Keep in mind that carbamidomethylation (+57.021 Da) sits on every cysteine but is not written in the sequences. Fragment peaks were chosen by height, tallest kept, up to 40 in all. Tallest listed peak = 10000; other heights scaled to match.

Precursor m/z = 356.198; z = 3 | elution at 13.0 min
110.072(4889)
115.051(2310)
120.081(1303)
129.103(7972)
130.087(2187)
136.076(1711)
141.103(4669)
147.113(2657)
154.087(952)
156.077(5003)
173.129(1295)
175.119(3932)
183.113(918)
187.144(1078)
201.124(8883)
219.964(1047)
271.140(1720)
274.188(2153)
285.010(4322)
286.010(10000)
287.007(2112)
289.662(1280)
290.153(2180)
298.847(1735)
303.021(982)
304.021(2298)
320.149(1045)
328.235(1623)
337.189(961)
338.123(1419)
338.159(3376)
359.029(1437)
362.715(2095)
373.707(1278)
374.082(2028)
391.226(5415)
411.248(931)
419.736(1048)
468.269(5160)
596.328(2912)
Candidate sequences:
* DLK[+114.0429]QGHVR	firm
Modified residues: a diglycine remnant of ubiquitin on K3
Formula: C44H75N17O14
Calculated mass: 1065.5679 Da
Species: Homo sapiens
Order taken from the database: D1-L2
Peak assignments:
110.07	imm. H
175.12	y1
201.12	a2
274.19	y2
290.15	y5-NH3 2+
411.25	y3
419.74	y6 2+
468.27	y4
596.33	y5

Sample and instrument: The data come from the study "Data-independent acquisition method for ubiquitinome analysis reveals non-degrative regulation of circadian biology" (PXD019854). Source organism: Homo sapiens. Recorded for this sample: strain: U2OS; material: cells; treatment: MG132 (proteasome inhibitor); dose: 10 µM; time: 4 h; medium: DMEM with 10% fetal bovine serum; extract: diGly (K-ε-GG) antibody enrichment; fraction: pool P1. Proteins were subjected to digestion with trypsin. Run on Q Exactive, fragmented with HCD.